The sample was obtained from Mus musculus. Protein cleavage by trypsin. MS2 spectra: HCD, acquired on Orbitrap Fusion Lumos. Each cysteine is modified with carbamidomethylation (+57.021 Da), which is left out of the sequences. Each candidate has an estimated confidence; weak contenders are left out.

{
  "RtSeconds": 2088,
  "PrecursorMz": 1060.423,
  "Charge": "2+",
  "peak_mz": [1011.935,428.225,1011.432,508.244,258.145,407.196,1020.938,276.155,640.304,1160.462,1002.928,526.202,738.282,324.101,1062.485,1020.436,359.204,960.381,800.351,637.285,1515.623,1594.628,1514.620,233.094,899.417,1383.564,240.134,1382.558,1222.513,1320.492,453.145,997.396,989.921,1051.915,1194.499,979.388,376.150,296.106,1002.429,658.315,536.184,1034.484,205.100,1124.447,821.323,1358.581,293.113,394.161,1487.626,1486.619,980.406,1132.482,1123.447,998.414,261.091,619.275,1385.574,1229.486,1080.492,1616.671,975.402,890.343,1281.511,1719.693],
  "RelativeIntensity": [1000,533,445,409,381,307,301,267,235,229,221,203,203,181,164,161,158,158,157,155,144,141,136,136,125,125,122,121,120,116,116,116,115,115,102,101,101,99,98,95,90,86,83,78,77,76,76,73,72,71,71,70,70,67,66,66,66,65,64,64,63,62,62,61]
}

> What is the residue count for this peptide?
Length: 17 residues.

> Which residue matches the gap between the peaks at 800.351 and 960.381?
Difference 160.030, in line with cysteine (C) with carbamidomethylation (residue mass 160.031).

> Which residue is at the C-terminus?
That is lysine (K).

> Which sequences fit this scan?
TTRS(+79.97)PDTSAYCYETMEK [very high]

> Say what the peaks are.
ion	m/z
y2	276.155
y3	407.196
y4	508.244
y5	637.285
y6	800.351
y7	960.381
y8	1123.447
y10	1281.511
y11	1382.558
y13	1594.628
b3	359.204
b4	526.202
b6	738.282
b9	997.396
b10	1160.462
b11	1320.492
y2-H2O	258.145
y5-H2O	619.275
b4-H3PO4	428.225
b6-H3PO4	640.304
b7-H2O	821.323
b9-H3PO4	899.417
b9-H2O	979.388
b10-H3PO4	1062.485
b11-H3PO4	1222.513
b12-H3PO4	1385.574
b13-H3PO4	1514.620
p-H3PO4 2+	1011.432
p-NH3 2+	1051.915
internal-TM-CO	205.100
internal-TM	233.094
internal-ME	261.091
internal-YE	293.113
internal-YC-CO	296.106
internal-YC	324.101
internal-YET-H2O	376.150
internal-YET	394.161
internal-CYE	453.145
internal-RS(+79.97)PD	536.184
p-H3PO4 2+ M+1	1011.935
y8 M+1	1124.447
y11 M+1	1383.564
b13-H3PO4 M+1	1515.623

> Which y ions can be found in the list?
y2, y3, y4, y5, y6, y7, y8, y10, y11 and y13.

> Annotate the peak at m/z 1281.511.
The signal at m/z 1281.511 is annotated y10: the last 10 residues (SAYCYETMEK), charge 1+.

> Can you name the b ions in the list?
b3, b4, b6, b9, b10 and b11.

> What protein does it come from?
Microtubule-associated protein 1B (Map1b, P14873), residues 2027 to 2043.